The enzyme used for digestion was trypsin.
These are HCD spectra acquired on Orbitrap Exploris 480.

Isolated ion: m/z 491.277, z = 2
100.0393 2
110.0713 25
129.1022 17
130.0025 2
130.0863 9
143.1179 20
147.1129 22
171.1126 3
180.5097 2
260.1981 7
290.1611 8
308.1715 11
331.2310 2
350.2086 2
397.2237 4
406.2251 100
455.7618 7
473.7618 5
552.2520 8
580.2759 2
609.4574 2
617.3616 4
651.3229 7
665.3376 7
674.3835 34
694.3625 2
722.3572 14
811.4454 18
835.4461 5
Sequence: AVHGTNAALK
Match confidence: 99%
Other possibilities: none in contention
Formula: C42H72N14O13
Monoisotopic mass: 980.5403 Da
Observed mass: 980.539 Da
Interpreted peaks: 147.1129 [y1], 260.1981 [y2], 331.2310 [y3], 617.3616 [y6], 674.3835 [y7], 811.4454 [y8], 406.2251 [y8(2+)], 455.7618 [y9(2+)], 171.1126 [b2], 308.1715 [b3], 580.2759 [b6], 651.3229 [b7], 722.3572 [b8], 835.4461 [b9], 129.1022 [y1-18], 130.0863 [y1-17], 397.2237 [y8-18(2+)], 290.1611 [b3-18], 143.1179 [a2], 694.3625 [a8], 110.0713 [immonium H]